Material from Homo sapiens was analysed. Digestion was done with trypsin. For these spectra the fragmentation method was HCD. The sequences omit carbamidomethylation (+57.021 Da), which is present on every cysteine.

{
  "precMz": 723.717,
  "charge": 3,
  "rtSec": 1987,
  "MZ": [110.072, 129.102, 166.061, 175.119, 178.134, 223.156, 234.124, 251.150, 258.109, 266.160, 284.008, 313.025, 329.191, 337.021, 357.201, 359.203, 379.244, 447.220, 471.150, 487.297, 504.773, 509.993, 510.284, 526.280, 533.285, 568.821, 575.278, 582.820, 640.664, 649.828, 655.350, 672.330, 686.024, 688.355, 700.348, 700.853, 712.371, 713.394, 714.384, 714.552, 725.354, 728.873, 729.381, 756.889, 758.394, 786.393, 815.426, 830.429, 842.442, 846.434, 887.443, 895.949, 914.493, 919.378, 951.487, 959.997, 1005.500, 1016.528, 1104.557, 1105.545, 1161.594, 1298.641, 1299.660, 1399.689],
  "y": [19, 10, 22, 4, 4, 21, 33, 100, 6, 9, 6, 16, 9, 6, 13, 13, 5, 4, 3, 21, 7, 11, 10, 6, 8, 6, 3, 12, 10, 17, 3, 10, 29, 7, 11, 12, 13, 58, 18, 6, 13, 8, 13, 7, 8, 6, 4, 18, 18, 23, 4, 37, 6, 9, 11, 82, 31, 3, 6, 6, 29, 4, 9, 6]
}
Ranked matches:
#1 LHKMFITHGVYEPEKPSR, very high
PTMs: none
Chemical formula: C99H153N27O26S
Calculated monoisotopic mass: 2168.1201 Da
Cleavages seen: 14 of 17
Source protein: Fanconi anemia group M protein (FANCM, Q8IYD8)
Residues: 637-654
Taxon: Homo sapiens
Precursor neutral mass: 2168.129 Da
Residues the ladder does not order: L1-H2, P13-E14, P16-S17
Ions assigned:
251.150: b2
959.997: y16 2+
713.394: y6
895.949: y15 2+
1005.500: y8
1161.594: y10
487.297: y4
223.156: a2
110.072: immonium H
842.442: y7
830.429: y14 2+
649.828: y11 2+
359.203: y3
357.201: y6 2+
582.820: b10 2+
700.853: y12 2+ iso1
951.487: y16-NH3 2+
700.348: y12 2+
510.284: b4
266.160: int(HK)
728.873: b12 2+
533.285: b9 2+
756.889: y13 2+
504.773: b8 2+
1104.557: y9
1399.689: y12
379.244: b3
175.119: y1
1298.641: y11
887.443: y15-NH3 2+
655.350: b11-H2O 2+